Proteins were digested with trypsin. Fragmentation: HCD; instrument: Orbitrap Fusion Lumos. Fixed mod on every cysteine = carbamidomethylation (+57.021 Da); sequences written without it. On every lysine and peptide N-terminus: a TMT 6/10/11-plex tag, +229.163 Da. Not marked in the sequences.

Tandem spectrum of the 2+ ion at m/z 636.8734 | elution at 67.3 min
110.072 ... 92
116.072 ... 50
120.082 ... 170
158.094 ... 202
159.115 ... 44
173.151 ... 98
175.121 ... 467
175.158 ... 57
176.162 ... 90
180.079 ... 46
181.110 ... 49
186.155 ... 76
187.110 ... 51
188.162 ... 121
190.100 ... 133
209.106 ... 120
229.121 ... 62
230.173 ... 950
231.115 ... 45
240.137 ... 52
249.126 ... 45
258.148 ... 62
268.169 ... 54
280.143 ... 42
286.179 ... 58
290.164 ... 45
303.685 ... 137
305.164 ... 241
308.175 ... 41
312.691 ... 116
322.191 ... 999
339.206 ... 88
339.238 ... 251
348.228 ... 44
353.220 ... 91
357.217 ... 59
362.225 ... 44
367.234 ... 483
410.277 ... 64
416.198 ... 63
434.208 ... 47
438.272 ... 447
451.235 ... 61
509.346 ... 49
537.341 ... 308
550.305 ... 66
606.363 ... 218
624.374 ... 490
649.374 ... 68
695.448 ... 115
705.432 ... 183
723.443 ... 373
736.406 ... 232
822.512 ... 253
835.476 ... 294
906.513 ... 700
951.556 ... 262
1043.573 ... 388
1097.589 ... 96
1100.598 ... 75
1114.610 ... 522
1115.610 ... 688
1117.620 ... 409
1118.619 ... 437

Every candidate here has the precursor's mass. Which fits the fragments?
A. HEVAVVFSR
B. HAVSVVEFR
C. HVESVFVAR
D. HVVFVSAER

Answer: B

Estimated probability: 0.99
Fragment matches:
ion	m/z
y1	175.121
y2	322.191
y3	451.235
y4	550.305
y5	649.374
y6	736.406
y7	835.476
y8	906.513
b1	367.234
b2	438.272
b3	537.341
b4	624.374
b4++	312.691
b5	723.443
b5++	362.225
b6	822.512
b7	951.556
y1-NH3	158.094
y2-NH3	305.164
y3-NH3	434.208
b4-H2O	606.363
b4-H2O++	303.685
b5-H2O	705.432
b5-H2O++	353.220
a1	339.238
a2	410.277
a3	509.346
a5	695.448
int. VS-CO	159.115
int. VS	187.110
int. VE	229.121
int. AVS-H2O	240.137
int. AVS	258.148
int. VSV-H2O	268.169
int. VSV	286.179
int. AVSV	357.217
imm. H	110.072
imm. F	120.082
cleaved tag	230.173